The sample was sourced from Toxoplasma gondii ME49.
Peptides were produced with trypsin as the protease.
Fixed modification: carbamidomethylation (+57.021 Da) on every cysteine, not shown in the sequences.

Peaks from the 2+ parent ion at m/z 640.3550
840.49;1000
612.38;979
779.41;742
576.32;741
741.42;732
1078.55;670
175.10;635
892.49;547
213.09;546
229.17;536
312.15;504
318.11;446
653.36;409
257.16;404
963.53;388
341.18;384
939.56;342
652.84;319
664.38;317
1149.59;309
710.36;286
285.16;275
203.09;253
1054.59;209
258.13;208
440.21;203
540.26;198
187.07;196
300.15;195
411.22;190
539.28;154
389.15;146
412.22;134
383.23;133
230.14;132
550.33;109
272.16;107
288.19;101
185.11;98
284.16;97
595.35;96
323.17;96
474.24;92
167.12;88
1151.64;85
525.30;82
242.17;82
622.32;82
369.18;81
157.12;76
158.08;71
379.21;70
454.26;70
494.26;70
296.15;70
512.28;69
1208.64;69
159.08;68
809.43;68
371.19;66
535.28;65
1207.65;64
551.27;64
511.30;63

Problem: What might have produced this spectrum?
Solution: GAPDVVEPLLNR
Confidence: 0.99

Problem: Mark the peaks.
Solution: y5 at 612.38 | y6 at 741.42 | y7 at 840.49 | y8 at 939.56 | y9 at 1054.59 | y10 at 1151.64 | y10 2+ at 576.32 | b5 at 440.21 | b6 at 539.28 | y5-NH3 at 595.35 | a5 at 412.22 | PDV internal at 312.15 | PDVV internal at 411.22

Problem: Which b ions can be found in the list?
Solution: b5 and b6.